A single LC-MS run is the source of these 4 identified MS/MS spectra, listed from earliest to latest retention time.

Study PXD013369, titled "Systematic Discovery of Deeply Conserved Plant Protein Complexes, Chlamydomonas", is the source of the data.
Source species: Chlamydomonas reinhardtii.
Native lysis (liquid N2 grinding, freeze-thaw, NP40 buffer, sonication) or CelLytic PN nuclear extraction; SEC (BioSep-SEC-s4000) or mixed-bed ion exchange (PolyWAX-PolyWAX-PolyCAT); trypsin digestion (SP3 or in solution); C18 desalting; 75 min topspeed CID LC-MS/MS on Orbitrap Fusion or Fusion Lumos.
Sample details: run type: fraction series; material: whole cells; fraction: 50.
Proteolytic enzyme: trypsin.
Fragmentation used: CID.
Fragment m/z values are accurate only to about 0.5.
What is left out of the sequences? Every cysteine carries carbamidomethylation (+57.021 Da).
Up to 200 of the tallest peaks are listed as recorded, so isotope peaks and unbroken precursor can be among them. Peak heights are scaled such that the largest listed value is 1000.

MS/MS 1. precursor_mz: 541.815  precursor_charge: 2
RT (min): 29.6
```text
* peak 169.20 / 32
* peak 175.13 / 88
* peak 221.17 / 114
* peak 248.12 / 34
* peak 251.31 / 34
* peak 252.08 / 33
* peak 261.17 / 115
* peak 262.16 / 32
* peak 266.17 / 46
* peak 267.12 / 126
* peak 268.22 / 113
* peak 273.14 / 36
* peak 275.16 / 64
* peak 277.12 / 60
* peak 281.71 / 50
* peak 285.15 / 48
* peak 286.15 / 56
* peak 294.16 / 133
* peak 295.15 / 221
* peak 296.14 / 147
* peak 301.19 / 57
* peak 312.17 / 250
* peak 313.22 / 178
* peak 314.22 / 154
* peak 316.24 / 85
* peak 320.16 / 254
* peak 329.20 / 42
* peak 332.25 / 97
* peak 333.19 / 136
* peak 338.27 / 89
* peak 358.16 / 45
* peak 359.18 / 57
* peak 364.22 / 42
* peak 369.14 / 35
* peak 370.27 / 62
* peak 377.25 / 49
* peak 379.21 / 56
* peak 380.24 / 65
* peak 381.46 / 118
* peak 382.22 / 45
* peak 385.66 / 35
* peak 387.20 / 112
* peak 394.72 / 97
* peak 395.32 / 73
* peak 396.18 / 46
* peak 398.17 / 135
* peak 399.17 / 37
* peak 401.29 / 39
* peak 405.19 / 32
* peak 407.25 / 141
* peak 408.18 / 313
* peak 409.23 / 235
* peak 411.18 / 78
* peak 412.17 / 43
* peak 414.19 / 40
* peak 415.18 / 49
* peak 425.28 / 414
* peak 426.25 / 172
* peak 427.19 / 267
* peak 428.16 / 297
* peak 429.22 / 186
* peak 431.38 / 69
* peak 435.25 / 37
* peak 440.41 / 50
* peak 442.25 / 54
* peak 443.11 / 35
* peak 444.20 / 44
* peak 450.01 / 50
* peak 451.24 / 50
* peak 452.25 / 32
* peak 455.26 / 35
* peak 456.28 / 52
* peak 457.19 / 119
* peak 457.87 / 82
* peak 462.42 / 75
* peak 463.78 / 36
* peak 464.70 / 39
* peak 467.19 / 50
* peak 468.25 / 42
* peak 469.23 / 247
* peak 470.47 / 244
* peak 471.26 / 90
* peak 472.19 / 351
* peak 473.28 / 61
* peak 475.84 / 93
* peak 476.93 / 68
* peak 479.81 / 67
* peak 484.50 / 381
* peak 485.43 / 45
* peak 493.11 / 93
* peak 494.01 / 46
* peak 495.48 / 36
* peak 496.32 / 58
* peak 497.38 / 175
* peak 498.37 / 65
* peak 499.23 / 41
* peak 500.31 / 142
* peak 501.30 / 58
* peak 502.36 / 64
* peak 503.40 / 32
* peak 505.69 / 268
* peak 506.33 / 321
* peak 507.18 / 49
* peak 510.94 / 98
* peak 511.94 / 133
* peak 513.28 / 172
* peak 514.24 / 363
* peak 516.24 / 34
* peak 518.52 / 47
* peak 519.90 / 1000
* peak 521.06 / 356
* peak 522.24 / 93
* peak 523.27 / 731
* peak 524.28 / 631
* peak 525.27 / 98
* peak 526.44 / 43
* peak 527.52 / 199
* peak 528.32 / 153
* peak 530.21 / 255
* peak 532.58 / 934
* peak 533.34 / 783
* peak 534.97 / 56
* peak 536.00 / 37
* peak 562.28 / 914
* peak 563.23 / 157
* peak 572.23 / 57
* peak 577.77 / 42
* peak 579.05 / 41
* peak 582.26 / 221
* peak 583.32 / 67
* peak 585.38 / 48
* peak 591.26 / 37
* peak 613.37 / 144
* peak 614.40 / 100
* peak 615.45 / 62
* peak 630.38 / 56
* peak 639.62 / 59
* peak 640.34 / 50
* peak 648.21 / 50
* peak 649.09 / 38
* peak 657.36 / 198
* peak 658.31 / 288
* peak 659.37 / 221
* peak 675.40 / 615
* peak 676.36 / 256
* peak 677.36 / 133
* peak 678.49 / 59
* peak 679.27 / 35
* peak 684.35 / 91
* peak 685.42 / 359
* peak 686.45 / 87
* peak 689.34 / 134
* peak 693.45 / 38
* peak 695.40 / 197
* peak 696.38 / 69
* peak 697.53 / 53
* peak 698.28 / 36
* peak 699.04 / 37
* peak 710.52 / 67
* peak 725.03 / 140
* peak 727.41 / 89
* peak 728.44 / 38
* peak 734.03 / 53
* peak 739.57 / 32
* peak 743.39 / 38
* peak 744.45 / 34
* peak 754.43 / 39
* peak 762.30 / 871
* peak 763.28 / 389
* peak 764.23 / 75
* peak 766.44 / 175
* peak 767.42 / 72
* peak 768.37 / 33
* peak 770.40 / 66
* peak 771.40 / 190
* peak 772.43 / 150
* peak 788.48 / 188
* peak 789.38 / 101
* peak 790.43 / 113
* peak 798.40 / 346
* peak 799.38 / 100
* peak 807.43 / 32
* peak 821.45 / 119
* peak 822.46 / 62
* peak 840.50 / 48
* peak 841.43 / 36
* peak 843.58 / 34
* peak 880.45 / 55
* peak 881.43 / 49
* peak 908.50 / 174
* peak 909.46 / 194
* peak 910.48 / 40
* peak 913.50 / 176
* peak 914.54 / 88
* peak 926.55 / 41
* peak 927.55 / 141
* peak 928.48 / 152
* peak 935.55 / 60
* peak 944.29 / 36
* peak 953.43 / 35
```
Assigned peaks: y2 = 261.17 | y3 = 398.17 | y4 = 469.23 | y5 = 582.26 | y6 = 695.40 | y7 = 766.44 | y8 = 913.50 | b2 = 169.20 | b3 = 316.24 | b4 = 387.20 | b5 = 500.31 | b6 = 613.37 | b7 = 684.35 | b8 = 821.45 | b9 = 935.55 | precursor-H2O^2+ = 532.58 | y3 13C = 399.17 | b5 13C = 501.30 | y5 13C = 583.32 | y6 13C = 696.38 | y7 13C = 767.42 | b8 13C = 822.46 | y8 13C = 914.54
Top hit: APFALLAHNK with an M+1 precursor
Estimated confidence: 90%
Theoretical neutral mass: 1080.6080 Da; Explained intensity: 13%; Order not shown by the fragments: A1-P2

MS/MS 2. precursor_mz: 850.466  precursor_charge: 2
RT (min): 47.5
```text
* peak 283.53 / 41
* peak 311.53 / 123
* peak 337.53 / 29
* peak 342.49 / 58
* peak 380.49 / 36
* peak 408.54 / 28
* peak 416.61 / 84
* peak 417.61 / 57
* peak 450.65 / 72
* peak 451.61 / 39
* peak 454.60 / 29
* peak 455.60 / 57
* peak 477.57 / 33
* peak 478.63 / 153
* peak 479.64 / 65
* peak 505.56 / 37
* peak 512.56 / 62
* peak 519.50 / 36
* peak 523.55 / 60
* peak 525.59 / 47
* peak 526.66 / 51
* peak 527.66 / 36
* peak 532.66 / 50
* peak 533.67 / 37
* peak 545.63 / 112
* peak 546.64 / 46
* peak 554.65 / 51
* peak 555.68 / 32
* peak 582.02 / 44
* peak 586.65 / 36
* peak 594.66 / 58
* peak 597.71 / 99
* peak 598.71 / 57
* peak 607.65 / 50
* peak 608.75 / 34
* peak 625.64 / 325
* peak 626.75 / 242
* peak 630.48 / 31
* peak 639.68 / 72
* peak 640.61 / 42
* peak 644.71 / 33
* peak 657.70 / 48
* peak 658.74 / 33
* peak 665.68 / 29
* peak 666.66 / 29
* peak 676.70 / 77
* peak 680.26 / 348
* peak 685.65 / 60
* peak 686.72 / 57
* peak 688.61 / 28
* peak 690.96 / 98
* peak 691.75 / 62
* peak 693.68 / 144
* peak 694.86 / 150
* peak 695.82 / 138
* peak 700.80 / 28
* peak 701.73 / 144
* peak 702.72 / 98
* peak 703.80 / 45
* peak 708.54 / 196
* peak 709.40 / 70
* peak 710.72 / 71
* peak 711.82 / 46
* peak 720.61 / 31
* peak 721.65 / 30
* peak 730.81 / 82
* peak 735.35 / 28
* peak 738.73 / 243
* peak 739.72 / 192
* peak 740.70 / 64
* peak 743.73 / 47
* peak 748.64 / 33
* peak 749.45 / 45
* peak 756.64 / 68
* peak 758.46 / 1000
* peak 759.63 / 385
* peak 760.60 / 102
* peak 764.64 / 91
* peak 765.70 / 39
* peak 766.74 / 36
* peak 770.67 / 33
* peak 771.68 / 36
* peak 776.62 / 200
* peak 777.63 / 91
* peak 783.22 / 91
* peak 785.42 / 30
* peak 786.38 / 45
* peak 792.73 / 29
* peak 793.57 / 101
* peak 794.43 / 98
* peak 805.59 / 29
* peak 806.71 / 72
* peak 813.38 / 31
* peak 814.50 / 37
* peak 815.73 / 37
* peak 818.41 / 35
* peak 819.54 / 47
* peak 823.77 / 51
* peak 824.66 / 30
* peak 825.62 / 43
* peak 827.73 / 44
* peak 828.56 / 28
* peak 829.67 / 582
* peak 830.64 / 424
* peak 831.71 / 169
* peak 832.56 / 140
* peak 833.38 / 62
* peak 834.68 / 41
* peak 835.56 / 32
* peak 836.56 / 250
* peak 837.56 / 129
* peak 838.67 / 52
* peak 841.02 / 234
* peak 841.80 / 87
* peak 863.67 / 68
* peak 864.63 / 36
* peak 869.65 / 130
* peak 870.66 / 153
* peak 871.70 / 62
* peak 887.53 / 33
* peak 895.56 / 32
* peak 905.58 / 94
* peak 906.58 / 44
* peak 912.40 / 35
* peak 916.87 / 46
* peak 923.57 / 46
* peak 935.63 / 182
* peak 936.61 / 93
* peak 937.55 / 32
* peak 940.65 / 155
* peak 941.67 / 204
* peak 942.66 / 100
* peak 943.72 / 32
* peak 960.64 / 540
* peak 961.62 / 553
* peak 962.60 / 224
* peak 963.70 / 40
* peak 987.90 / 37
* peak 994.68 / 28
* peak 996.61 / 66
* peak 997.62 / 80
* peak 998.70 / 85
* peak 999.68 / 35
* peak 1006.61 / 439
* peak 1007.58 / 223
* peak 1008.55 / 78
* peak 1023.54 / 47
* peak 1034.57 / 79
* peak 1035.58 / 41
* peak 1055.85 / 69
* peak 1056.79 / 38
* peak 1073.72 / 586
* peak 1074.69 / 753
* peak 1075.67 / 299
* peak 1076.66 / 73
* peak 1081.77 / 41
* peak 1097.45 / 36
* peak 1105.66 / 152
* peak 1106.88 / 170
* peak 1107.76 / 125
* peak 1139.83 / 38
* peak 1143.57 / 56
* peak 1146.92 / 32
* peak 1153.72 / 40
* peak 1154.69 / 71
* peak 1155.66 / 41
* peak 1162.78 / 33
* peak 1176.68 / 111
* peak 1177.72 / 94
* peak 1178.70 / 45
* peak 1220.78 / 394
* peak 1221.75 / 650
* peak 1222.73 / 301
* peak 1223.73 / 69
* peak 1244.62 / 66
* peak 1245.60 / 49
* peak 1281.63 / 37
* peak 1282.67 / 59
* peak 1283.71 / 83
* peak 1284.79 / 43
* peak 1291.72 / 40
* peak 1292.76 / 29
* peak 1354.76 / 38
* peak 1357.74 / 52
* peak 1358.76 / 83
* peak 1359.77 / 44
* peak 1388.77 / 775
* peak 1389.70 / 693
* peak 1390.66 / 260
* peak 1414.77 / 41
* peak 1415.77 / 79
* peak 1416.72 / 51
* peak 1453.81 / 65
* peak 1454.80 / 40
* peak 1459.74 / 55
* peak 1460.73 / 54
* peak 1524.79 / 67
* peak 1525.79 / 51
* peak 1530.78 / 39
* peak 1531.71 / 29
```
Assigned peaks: y4 = 416.61 | y5 = 545.63 | y7 = 701.73 | y8 = 758.46 | y9 = 829.67 | y10 = 960.64 | y11 = 1073.72 | y12 = 1220.78 | y13 = 1357.74 | y14 = 1414.77 | b5 = 478.63 | b6 = 625.64 | b7 = 738.73 | b8 = 869.65 | b9 = 940.65 | b10 = 997.62 | b12 = 1153.72 | b7-H2O = 720.61 | b5 13C = 479.64 | y5 13C = 546.64 | y8 13C = 759.63
Top hit: IAVGHFLMAGGVEAVAR with an M+2 precursor
Estimated confidence: 99%
Theoretical neutral mass: 1696.9083 Da; Explained intensity: 24%; Order not shown by the fragments: I1-V3, G11-V12, A14-R17

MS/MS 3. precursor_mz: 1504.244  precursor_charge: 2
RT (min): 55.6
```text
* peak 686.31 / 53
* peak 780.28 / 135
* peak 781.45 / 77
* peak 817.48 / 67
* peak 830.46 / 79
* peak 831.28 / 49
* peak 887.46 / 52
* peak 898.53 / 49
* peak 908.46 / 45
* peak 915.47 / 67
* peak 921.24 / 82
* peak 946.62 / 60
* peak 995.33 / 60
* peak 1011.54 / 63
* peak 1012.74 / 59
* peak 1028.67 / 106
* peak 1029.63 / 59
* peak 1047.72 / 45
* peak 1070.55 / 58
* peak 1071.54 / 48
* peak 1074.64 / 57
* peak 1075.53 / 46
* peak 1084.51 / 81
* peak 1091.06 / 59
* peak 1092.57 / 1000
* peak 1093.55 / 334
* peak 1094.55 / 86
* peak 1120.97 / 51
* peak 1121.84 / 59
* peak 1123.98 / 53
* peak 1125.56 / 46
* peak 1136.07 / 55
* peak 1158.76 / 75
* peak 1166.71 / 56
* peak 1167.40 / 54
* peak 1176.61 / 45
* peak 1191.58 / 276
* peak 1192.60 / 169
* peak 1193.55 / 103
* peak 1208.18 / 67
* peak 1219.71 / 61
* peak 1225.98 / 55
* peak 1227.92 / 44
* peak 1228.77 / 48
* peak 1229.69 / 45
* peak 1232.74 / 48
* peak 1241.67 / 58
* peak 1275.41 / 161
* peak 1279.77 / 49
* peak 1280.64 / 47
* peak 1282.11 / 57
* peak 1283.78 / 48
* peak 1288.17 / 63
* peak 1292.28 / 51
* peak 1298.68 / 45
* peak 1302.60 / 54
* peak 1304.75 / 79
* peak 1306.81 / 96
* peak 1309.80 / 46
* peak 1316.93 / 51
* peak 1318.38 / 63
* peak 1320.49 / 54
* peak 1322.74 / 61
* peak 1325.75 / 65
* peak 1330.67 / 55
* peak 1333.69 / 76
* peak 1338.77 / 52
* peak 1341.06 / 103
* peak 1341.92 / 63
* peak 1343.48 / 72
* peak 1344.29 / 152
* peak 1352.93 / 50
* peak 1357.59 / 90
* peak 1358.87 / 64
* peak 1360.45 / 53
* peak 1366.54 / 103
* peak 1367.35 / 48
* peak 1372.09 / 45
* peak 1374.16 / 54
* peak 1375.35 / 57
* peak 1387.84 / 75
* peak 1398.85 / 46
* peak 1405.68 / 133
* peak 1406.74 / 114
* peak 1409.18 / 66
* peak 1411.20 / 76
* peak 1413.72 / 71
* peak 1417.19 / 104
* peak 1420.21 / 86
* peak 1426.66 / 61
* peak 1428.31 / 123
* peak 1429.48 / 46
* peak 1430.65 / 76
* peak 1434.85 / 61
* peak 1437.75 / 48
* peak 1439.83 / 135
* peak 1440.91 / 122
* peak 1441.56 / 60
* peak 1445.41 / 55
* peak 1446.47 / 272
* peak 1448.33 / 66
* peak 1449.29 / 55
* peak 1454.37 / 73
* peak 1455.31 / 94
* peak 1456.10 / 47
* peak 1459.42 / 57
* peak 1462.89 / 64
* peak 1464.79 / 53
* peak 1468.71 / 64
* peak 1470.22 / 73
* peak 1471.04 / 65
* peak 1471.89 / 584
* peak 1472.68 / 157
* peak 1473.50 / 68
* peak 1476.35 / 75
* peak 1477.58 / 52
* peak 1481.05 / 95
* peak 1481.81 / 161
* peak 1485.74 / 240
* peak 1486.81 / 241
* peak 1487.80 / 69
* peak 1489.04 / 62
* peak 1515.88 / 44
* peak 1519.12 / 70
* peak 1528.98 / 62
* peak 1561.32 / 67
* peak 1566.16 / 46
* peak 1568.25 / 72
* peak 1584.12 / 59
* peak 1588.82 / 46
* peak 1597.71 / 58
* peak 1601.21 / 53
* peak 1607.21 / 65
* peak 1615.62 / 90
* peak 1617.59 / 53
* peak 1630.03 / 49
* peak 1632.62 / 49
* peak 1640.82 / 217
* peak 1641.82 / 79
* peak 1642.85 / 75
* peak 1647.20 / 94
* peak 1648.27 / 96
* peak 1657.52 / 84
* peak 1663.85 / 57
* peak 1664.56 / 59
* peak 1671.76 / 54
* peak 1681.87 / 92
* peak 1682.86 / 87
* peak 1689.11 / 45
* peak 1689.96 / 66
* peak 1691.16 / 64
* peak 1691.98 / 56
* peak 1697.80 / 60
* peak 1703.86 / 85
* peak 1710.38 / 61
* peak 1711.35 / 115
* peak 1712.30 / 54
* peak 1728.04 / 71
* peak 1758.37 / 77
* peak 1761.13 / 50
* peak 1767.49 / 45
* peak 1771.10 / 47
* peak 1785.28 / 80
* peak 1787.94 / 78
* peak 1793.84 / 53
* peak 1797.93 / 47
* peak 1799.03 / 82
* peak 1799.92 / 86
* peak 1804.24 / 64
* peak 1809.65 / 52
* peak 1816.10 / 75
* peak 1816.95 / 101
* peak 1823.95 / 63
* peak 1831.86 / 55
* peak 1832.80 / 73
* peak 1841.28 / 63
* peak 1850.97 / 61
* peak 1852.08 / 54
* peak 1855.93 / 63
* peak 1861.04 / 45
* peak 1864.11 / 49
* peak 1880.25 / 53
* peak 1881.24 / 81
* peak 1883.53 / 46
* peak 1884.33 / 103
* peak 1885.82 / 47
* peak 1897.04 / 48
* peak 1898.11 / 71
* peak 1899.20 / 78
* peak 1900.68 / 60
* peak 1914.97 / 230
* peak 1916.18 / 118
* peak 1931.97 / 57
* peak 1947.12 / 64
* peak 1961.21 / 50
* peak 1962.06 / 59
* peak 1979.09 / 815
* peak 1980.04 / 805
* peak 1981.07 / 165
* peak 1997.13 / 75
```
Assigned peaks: y6 = 780.28 | y7 = 908.46 | y9 = 1092.57 | y10 = 1191.58 | y11 = 1304.75 | y12 = 1405.68 | y14 = 1681.87 | y17 = 1979.09 | y22^2+ = 1275.41 | y25^2+ = 1446.47 | b8 = 915.47 | b10 = 1125.56 | b17 = 1914.97 | y14-H2O = 1663.85 | y15-NH3 = 1793.84 | b9-NH3 = 1011.54 | b16-H2O = 1797.93 | y6 13C = 781.45 | y9 13C = 1093.55 | y10 13C = 1192.60 | y12 13C = 1406.74 | y14 13C = 1682.86 | y17 13C = 1980.04
Top hit: DNIDTDQIIPAEYLTLVPSKPDEYEK with an M+1 precursor
Estimated confidence: 95%
Theoretical neutral mass: 3005.4757 Da; Explained intensity: 29%; Order not shown by the fragments: N2-D4, T5-I8, A11-E12, Y13-L14, P18-S19, P21-K26

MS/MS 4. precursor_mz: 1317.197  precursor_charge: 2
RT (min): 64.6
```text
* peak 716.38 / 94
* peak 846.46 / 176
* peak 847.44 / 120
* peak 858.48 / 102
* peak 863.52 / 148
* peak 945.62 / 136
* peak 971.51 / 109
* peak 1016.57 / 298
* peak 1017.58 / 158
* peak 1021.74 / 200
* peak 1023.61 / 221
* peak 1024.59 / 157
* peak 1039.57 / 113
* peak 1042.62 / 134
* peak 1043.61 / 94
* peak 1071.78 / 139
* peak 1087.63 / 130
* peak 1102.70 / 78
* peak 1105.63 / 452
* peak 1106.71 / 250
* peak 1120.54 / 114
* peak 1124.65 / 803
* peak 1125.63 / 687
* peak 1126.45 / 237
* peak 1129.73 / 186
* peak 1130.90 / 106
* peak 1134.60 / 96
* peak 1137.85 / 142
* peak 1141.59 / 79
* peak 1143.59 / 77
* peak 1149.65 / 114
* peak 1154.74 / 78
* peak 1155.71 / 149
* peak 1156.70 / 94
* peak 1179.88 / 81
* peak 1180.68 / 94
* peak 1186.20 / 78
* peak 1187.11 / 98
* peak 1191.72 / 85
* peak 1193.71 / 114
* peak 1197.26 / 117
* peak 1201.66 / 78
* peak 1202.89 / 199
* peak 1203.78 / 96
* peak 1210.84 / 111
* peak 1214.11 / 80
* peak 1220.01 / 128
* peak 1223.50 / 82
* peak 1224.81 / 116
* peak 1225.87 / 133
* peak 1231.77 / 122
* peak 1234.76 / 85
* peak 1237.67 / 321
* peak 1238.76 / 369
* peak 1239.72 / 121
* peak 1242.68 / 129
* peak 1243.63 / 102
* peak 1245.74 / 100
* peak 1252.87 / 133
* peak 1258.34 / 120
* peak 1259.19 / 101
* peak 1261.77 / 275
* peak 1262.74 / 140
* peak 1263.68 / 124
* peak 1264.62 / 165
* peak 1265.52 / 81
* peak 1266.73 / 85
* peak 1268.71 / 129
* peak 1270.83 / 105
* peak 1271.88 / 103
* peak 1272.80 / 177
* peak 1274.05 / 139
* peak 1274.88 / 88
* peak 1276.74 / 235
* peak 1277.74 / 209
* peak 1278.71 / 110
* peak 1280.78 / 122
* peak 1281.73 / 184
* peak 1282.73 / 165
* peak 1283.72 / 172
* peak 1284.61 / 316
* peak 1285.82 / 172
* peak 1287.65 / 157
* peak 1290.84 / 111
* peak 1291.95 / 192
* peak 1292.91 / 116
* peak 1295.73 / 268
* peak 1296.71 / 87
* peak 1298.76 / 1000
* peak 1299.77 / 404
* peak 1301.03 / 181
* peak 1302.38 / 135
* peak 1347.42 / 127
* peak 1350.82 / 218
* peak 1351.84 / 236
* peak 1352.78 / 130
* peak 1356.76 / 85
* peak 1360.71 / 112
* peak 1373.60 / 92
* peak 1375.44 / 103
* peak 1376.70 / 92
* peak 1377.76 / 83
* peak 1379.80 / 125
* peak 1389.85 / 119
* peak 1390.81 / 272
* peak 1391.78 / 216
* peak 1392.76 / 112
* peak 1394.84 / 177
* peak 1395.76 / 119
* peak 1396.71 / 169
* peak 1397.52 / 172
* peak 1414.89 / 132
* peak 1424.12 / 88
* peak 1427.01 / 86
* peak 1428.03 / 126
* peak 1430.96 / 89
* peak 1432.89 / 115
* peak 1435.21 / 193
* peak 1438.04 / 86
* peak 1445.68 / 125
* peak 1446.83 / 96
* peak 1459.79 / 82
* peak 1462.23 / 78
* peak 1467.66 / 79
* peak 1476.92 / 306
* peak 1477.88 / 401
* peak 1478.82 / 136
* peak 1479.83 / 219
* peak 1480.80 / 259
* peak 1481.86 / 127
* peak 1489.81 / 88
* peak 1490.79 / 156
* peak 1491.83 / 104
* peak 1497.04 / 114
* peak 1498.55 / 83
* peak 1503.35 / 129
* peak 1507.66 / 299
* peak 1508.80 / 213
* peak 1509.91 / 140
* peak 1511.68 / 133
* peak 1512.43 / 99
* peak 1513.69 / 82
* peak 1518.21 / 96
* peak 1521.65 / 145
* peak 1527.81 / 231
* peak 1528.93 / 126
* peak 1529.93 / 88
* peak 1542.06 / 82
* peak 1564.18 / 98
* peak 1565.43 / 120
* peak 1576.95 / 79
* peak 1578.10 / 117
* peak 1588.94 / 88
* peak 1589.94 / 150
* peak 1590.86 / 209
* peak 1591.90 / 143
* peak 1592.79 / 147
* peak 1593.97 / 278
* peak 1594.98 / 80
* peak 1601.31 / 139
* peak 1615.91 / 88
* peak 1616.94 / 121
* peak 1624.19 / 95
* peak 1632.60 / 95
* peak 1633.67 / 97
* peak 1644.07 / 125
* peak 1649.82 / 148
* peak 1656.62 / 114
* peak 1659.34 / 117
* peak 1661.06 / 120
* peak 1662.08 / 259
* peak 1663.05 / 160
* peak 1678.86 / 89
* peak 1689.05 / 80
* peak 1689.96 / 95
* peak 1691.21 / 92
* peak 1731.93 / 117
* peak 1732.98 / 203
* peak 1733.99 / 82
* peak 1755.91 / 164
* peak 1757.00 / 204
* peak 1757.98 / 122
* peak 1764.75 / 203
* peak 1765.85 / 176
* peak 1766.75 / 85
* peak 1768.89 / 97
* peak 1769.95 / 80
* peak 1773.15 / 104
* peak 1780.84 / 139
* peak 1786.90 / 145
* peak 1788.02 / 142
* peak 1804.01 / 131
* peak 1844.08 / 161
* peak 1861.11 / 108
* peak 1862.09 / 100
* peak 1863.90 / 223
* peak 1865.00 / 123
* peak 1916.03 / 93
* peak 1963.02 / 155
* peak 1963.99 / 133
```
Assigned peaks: y7 = 716.38 | y8 = 863.52 | y9 = 1023.61 | y10 = 1124.65 | y11 = 1237.67 | y12 = 1350.82 | y13 = 1479.83 | y15 = 1755.91 | b9 = 1039.57 | b11 = 1281.73 | b12 = 1394.84 | b15 = 1768.89 | b16 = 1916.03 | b8-H2O = 858.48 | b10-H2O = 1134.60 | b12-H2O = 1376.70 | b13-H2O = 1489.81 | b14-H2O = 1590.86 | y9 13C = 1024.59 | y10 13C = 1125.63 | b11 13C = 1282.73 | b12 13C = 1395.76 | y15 13C = 1757.00 | b15 13C = 1769.95
Top hit: INYVTPTSYLELITCFTNLLGAK with an M+2 precursor
Estimated confidence: 90%
Theoretical neutral mass: 2630.3666 Da; Explained intensity: 16%; Order not shown by the fragments: I1-S8, T17-K23